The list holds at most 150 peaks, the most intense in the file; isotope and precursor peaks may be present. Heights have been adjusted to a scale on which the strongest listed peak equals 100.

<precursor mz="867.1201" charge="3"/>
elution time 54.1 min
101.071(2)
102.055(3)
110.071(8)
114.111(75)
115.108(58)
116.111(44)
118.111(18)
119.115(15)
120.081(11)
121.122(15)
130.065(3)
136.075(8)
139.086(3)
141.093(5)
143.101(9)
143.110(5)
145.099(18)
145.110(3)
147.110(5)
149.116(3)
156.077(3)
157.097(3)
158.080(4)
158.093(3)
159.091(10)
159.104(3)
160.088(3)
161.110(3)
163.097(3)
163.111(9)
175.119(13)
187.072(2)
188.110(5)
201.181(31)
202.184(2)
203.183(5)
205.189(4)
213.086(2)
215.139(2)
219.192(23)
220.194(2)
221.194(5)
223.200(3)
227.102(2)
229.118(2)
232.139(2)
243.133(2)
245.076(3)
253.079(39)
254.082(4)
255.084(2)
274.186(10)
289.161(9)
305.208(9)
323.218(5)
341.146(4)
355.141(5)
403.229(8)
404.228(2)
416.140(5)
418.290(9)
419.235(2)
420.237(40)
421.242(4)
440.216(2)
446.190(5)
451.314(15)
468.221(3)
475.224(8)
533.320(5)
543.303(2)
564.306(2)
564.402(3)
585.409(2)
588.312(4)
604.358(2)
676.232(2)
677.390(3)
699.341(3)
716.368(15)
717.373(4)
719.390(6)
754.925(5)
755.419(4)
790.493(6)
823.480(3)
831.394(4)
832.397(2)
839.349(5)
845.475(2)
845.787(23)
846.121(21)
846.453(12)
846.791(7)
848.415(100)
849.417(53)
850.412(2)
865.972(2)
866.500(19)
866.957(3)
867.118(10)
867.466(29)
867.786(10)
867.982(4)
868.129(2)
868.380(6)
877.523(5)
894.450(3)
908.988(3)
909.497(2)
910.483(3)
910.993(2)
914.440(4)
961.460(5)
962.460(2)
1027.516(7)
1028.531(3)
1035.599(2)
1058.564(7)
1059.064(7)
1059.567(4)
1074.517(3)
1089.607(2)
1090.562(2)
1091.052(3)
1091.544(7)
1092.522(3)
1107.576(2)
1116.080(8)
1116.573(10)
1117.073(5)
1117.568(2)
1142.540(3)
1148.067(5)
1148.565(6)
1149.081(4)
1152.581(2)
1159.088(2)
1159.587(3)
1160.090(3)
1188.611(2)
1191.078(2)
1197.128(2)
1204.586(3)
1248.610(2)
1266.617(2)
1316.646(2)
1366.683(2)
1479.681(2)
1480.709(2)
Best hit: [iTRAQ8plex]-N[Deamidated]LADEIK[iTRAQ8plex]DLM[Oxidation]DQIGEGGR - almost certain
Modified residues: an iTRAQ 8-plex tag on the N-terminus, deamidation on N1, an iTRAQ 8-plex tag on K7 and oxidation on M10
Chemical formula: C95[13C]14H183N29[15N]2O39S
Error: -1.4 ppm
Intensity explained: 52%
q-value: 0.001
Neutral mass: 2598.338 Da
Stretches of unproven order: I6-D8, L9-M10, G14-E15
Fragment annotation: 101.071 [immonium Q]; 102.055 [immonium E]; 114.111 [reporter ion]; 115.108 [reporter ion]; 116.111 [reporter ion]; 118.111 [reporter ion]; 119.115 [reporter ion]; 121.122 [reporter ion]; 158.093 [y(1)-NH3+]; 175.119 [y(1)+]; 232.139 [y(2)+]; 289.161 [y(3)+]; 420.237 [b(1)+]; 421.242 [b(1)+ M+1]; 475.224 [y(5)+]; 533.320 [b(2)+]; 588.312 [y(6)+]; 604.358 [b(3)+]; 699.341 [y(7)-NH3+]; 716.368 [y(7)+]; 717.373 [y(7)+ M+1]; 719.390 [b(4)+]; 754.925 [b(8)++]; 831.394 [y(8)+]; 832.397 [y(8)+ M+1]; 845.787 [precursor-CH4SO+++]; 846.121 [precursor-CH4SO+++ M+1]; 846.453 [precursor-CH4SO+++ M+2]; 846.791 [precursor-CH4SO+++ M+3]; 848.415 [b(5)+]; 849.417 [b(5)+ M+1]; 867.118 [precursor+++]; 1027.516 [y(10)-CH4SO+]; 1058.564 [y(17)-CH4SO++]; 1059.064 [y(17)-CH4SO++ M+1]; 1059.567 [y(17)-CH4SO++ M+2]; 1090.562 [y(17)++]; 1142.540 [y(11)-CH4SO+]; 1204.586 [b(17)-NH3++]

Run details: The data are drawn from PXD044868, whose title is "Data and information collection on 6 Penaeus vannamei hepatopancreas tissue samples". Sample species: Penaeus vannamei. Recorded for this sample: material: hepatopancreas; treatment: white spot syndrome virus infection; time: 12 h post infection. Digestion: trypsin. Acquisition was done on Q Exactive HF.